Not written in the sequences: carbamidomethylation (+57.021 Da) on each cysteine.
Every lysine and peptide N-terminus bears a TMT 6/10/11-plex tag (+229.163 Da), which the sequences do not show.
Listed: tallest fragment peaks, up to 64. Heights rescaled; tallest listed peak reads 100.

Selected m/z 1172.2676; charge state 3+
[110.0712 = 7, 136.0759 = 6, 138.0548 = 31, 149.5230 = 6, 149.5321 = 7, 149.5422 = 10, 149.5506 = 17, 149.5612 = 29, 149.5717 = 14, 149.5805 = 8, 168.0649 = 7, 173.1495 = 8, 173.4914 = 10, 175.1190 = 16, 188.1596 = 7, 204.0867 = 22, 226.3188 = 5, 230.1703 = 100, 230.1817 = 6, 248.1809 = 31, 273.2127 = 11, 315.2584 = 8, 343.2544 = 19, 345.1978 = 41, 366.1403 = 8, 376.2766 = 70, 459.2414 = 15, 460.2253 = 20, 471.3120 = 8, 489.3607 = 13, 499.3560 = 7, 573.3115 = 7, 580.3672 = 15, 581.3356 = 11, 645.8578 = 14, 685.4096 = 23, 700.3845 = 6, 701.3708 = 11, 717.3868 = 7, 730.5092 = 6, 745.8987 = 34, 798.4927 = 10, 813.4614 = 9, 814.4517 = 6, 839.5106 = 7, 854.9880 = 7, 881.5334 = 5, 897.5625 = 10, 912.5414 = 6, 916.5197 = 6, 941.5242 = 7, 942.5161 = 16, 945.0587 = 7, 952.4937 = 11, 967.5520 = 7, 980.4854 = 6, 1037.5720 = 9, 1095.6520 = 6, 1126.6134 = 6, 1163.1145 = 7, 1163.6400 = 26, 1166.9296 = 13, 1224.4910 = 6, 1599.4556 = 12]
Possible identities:
#1 NDLQLQVQAEQDNLADAEERCDQLIK, 0.90
PTMs: only the fixed ones
Formula: C141[13C]8H246N40[15N]2O53S
Calculated mass: 3513.7775 Da
Matched intensity: 34%
Cleavages seen: 11 of 25
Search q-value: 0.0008
Precursor neutral mass: 3513.781 Da
Matched peaks: y1 (376.2766); y2 (489.3607); y4 (730.5092); y7²⁺ (581.3356); y8²⁺ (645.8578); y10²⁺ (745.8987); y14²⁺ (952.4937); b2 (459.2414); b4 (700.3845); b5 (813.4614); b6 (941.5242); y9-H2O²⁺ (701.3708); whole tag (230.1703)

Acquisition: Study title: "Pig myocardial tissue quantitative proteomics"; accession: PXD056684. The material is from Sus scrofa domesticus. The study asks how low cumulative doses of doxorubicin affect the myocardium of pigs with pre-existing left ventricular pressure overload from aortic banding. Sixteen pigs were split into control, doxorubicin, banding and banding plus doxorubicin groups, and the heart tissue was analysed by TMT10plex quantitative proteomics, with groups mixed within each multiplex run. Proteolysis: trypsin. The instrument in this experiment was Orbitrap Fusion; ions were fragmented by HCD.